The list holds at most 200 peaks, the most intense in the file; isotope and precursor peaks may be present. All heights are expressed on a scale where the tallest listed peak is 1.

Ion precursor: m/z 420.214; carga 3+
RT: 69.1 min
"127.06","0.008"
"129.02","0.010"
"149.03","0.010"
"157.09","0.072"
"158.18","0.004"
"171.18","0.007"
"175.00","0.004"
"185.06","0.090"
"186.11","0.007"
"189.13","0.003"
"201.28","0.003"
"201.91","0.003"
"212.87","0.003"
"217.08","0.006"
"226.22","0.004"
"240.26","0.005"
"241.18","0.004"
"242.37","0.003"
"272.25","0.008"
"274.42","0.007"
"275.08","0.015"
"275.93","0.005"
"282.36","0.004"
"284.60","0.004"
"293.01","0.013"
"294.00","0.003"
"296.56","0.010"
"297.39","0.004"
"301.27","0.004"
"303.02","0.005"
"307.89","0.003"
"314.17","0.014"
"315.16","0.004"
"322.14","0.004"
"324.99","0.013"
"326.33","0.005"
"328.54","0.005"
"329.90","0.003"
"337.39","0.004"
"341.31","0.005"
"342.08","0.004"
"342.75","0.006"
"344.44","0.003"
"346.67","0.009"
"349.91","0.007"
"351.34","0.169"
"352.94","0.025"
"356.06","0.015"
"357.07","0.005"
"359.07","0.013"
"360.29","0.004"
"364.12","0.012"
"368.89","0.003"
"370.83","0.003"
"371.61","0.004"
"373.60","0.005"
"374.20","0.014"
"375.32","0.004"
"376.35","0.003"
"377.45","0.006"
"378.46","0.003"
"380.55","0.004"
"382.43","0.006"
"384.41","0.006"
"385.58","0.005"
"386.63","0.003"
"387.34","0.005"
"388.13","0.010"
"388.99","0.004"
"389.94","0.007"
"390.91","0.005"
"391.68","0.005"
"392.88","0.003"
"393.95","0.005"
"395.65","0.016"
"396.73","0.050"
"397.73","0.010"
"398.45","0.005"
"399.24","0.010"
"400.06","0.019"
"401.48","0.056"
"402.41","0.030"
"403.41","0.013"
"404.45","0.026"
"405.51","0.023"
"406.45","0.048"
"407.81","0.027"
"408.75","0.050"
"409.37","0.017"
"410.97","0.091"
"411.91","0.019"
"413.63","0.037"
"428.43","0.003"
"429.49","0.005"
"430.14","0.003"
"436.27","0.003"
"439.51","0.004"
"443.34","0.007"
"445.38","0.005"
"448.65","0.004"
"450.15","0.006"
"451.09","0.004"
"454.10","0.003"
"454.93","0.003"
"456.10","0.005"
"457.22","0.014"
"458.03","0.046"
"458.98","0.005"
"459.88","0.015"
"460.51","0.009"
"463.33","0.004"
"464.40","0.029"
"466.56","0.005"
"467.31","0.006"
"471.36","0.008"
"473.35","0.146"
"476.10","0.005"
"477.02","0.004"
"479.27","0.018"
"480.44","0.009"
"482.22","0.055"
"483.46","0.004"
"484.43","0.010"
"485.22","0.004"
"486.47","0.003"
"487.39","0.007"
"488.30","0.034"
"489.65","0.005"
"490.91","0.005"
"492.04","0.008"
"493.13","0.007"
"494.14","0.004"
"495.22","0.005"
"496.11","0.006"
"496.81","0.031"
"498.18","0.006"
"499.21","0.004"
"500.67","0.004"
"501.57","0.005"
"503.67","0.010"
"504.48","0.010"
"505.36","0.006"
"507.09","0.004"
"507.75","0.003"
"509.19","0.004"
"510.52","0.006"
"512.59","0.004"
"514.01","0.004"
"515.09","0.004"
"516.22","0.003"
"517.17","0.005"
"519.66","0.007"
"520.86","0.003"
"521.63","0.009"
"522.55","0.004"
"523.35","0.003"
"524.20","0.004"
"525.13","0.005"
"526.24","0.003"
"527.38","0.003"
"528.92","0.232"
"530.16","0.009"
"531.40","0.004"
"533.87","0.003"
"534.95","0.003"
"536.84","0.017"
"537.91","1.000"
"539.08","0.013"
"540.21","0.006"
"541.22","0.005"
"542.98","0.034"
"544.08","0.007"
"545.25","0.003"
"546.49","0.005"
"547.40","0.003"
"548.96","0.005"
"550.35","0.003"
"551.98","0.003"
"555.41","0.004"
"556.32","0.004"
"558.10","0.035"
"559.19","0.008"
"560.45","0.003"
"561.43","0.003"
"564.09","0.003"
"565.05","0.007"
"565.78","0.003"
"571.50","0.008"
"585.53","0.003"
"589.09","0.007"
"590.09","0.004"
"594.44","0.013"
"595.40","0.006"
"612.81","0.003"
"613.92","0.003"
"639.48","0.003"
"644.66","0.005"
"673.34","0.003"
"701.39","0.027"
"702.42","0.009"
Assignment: ALEEDPSDVKR (prob. 0.99)
Modifications: none; Share of listed intensity explained: 51%; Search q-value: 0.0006; Precursor neutral mass: 1257.620 Da
Explained peaks: {"185.06": "b2", "351.34": "y6(2+)", "408.75": "y7(2+)", "473.35": "y8(2+)", "528.92": "y9-H2O(2+)", "537.91": "y9(2+)", "542.98": "b10(2+)", "558.10": "b5", "559.19": "b5+i", "701.39": "y6", "702.42": "y6+i"}

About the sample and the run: Digestion enzyme: trypsin. Instrument and fragmentation method: LTQ Orbitrap, CID. The fragment scans are low resolution (about ±0.5 m/z).